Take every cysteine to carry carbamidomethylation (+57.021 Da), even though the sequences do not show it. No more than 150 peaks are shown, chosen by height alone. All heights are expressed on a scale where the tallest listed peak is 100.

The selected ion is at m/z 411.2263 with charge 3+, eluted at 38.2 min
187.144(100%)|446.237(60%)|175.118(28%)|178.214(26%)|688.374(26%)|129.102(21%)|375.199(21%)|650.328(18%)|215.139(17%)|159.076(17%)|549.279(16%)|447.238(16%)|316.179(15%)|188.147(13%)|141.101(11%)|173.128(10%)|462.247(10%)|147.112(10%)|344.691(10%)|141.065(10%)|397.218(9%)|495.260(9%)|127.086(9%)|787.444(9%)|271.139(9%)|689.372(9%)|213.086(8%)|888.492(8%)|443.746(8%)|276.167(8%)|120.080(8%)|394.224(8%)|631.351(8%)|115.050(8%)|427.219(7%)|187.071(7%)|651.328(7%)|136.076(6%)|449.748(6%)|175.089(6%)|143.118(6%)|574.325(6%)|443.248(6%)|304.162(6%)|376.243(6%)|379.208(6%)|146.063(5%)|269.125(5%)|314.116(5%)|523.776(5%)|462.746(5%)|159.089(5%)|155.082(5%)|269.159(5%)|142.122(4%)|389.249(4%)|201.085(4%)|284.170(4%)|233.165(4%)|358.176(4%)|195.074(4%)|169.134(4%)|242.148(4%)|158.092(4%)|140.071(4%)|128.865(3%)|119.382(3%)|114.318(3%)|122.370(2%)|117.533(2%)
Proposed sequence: TIETVK[GG]AAER, 0.99
Formula: C51H90N16O19
Explained intensity: 48%
Bond coverage: 8 of 9
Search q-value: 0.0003
Source protein: WD repeat-containing protein 3 (WDR3, Q9UNX4)
Taxon: Homo sapiens
Measured neutral mass: 1230.657 Da
Peak assignments: 187.144 [a2+], 446.237 [y4+], 175.118 [y1+], 688.374 [y5+], 375.199 [y3+], 215.139 [b2+], 447.238 [y4+ isotope], 188.147 [a2+ isotope], 344.691 [y5++], 787.444 [y6+], 689.372 [y5+ isotope], 888.492 [y7+], 394.224 [y6++], 427.219 [b4-H2O+], 443.248 [int(IETV)], 304.162 [y2+], 201.085 [int(AE)], 358.176 [y3-NH3+], 158.092 [y1-NH3+]

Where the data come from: The sample analysed here came from Homo sapiens. Sample details: strain: HEK293T; material: cells; genotype: mysterin RING finger mutant (H4014N) overexpression; extract: K-ε-GG ubiquitin remnant peptide enrichment. Cleaved with trypsin. Spectra were recorded on Orbitrap Fusion Lumos using HCD fragmentation.